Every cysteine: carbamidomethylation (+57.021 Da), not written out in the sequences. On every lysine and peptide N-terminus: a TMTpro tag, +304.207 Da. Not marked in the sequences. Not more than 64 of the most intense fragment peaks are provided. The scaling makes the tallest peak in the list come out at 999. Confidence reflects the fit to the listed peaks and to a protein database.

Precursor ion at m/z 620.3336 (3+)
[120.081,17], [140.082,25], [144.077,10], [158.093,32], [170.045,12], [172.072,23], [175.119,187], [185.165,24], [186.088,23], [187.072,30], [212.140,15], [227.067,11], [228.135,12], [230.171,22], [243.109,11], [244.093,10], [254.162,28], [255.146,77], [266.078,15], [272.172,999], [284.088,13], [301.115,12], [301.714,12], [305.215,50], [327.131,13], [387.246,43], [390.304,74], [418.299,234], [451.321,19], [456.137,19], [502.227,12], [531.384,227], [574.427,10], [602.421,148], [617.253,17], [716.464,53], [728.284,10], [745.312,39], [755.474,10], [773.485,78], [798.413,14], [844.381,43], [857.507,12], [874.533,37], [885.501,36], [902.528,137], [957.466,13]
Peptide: ILANGEIVQDDDPR
Conf.: 99%
Mods: only the fixed ones
Molecular formula: C73[13C]7H132N20[15N]2O28
Precursor error: +1.8 ppm
From protein: Similar to RIKEN cDNA 2010107G23 (Predicted), isoform CRA_a (Fam241b, F7EPJ6)
Location: 4-17
Labelled peaks:
ion	m/z
internal NG-CO	144.077
y1-NH3+	158.093
internal NG	172.072
y1+	175.119
internal AN	186.088
internal GE	187.072
internal VQ	228.135
internal ANG	243.109
internal QD	244.093
y2-H2O+	254.162
y2-NH3+	255.146
y2+	272.172
internal NGE	301.115
cleaved tag	305.215
a1+	390.304
b1+	418.299
y4+	502.227
b2+	531.384
a3+	574.427
b3+	602.421
y5+	617.253
b4+	716.464
y6-NH3+	728.284
y6+	745.312
b5-H2O+	755.474
b5+	773.485
y7+	844.381
a6+	874.533
b6-NH3+	885.501
b6+	902.528
y8+	957.466

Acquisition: Taxon: Rattus norvegicus. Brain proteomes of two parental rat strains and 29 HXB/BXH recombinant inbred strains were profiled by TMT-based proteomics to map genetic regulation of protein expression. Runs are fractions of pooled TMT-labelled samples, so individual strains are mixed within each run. Digest: trypsin. Recorded with HCD fragmentation (instrument: Orbitrap Fusion).